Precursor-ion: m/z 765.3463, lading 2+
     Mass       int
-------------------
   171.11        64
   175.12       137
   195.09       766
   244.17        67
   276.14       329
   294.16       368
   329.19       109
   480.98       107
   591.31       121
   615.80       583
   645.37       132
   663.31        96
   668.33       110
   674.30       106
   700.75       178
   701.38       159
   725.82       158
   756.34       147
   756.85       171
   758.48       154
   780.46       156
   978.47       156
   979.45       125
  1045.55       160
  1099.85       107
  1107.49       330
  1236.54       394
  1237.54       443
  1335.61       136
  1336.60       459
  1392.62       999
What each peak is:
175.12 y(1)+ +R
329.19 y(3)+ +GP
591.31 y(5)+ +YV
1107.49 y(9)+
1236.54 y(10)+ +E
1335.61 y(11)+ +V
1392.62 y(12)+ +G
195.09 b(2)+ +HG
294.16 b(3)+ +V
276.14 b(3)-H2O+
756.34 precursor-H2O++
756.85 precursor-H2O++ iso1
1237.54 y(10)+ iso1
Proposed sequence: HGVEEEEEYVGPR
Confidence: 0.99
PTMs: none | Mass error: -0.9 ppm | Matched intensity: 59% | Source protein: Bystin (Bysl, Q80WL2) | Location: 40-52 | Species: Rattus norvegicus | Observed mass: 1528.678 Da | Order not fixed by the main ion series: Y9-V10, G11-P12

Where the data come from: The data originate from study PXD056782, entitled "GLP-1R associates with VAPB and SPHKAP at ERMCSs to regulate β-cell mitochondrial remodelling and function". This sample is of Rattus norvegicus origin. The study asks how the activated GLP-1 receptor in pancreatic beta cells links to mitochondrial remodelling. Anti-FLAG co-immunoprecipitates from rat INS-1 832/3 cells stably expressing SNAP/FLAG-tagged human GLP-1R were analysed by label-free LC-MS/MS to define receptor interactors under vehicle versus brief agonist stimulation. Recorded for this sample: material: beta cell line (insulinoma cells); extract: anti-FLAG co-immunoprecipitate, on-bead tryptic digest. The digest was prepared with trypsin. Fragmentation was carried out by HCD, with Q Exactive as the instrument.